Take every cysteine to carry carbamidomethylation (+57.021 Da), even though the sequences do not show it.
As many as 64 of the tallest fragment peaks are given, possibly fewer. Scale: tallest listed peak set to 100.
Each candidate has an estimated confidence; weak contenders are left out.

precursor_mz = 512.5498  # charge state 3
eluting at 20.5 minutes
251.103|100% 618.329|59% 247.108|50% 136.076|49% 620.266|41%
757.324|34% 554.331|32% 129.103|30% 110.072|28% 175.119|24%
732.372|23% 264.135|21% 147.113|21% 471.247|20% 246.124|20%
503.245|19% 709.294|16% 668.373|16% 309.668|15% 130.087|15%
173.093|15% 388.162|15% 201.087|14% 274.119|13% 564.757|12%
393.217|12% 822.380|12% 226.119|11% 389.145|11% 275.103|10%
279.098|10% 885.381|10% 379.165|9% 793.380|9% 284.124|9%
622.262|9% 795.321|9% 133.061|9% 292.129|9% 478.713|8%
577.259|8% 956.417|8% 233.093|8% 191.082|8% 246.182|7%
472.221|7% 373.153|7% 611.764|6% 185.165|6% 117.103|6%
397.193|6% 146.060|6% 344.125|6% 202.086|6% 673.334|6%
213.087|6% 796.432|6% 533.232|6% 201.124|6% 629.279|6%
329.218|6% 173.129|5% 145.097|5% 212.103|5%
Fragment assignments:
175.119: y1
533.232: y4
620.266: y5
757.324: y6
379.165: y6++
885.381: y7
956.417: y8
478.713: y8++
564.757: y10++
629.279: y11++
279.098: b2
251.103: a2
110.072: immonium H
136.076: immonium Y
Shortlist:
#1 DYETAAQHSENDR (secure, 99%)
Calculated monoisotopic mass: 1534.6284 Da | Precursor error: -0.6 ppm | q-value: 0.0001 | Species: Sparus aurata

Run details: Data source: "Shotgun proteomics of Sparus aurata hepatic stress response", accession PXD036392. Sample: Sparus aurata. Sample details: material: liver; trial: net handling; time: 45 days. Protease for the digest: trypsin. What were the spectra measured on? Q Exactive.